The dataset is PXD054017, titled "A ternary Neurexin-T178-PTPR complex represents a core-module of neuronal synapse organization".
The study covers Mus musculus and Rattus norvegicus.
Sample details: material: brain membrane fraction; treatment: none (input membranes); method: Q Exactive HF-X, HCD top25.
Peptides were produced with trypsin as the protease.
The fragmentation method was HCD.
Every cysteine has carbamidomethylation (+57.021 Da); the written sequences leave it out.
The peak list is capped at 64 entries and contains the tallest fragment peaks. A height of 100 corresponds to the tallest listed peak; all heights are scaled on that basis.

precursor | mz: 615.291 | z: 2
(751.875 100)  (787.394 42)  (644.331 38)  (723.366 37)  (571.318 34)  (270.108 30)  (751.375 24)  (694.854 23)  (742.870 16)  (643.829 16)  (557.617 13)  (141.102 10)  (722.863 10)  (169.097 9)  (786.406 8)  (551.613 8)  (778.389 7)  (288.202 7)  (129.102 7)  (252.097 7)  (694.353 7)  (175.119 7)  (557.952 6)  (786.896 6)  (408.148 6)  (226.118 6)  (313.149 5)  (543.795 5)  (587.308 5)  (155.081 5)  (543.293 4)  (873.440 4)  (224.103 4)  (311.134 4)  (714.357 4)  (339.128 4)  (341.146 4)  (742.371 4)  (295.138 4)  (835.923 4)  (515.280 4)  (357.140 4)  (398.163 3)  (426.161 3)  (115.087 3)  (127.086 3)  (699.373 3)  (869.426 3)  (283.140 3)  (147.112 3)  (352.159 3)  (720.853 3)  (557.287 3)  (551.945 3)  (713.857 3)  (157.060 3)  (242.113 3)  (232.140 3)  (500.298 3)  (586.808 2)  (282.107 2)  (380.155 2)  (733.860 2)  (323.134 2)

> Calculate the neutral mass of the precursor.
Computed: 1228.567 Da. Method: (m/z − 1.00728) × 2.

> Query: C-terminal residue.
Arginine, symbol R.

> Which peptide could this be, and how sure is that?
[Gln->pyro-Glu]-QGTSSSQPGELR - 99%

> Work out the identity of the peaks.
175.119 = y1+, 242.113 = a3+, 252.097 = b3-H2O+, 270.108 = b3+, 288.202 = y2+, 339.128 = b4-H2O+, 357.140 = b4+, 426.161 = b5-H2O+, 571.318 = y5+, 699.373 = y6+, 786.406 = y7+, 873.440 = y8+

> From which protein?
Bridge-like lipid transfer protein family member 1 (Bltp1, A2AAE1, Mus musculus), residues 3521 to 3532.

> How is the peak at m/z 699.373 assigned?
m/z 699.373, ion y6+, the last 6 residues (QPGELR), charge 1+.

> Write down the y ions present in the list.
y1, y2, y5, y6, y7 and y8.